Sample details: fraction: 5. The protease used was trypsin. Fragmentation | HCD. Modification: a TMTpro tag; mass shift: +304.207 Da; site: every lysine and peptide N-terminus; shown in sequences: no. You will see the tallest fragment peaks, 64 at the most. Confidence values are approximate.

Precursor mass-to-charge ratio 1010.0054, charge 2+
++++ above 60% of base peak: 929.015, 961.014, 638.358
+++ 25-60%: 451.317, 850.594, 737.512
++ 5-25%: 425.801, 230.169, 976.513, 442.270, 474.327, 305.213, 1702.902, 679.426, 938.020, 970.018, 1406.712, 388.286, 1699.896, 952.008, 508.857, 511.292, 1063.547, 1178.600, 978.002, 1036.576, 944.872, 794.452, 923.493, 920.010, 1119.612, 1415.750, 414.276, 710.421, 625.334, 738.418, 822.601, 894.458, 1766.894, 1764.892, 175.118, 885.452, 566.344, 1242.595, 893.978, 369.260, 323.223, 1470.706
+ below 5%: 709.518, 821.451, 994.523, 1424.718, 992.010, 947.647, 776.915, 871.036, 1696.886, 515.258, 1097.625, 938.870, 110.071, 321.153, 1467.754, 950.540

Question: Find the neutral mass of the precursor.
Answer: The calculation (m/z − 1.00728) × 2 returns 2017.996 Da.

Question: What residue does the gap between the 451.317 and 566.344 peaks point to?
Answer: The observed gap, 115.027, agrees with the residue mass of aspartate (D), 115.027.

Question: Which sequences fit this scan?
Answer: HS(+79.97)NLM(+15.99)LEDLDK - 99%

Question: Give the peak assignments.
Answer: imm H (110.071), intact tag (305.213), a1 (414.276), b1 (442.270), y1 (451.317), b2-98 (511.292), y2 (566.344), b3-98 (625.334), y3 (679.426), b4-98 (738.418), y4 (794.452), b5-98 (885.452), y5 (923.493), parent-98(2+) (961.014), parent-64(2+) (978.002), y6 (1036.576), y7-64 (1119.612), b8-98 (1242.595), b10-98 (1470.706)

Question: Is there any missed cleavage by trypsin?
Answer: Missed cleavages: none.

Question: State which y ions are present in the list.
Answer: y1, y2, y3, y4, y5 and y6.

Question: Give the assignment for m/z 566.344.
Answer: m/z 566.344 is labelled y2, which refers to the last 2 residues (DK), charge 1+.

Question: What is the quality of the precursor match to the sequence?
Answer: Expected m/z 1010.0093; deviation -3.9 ppm.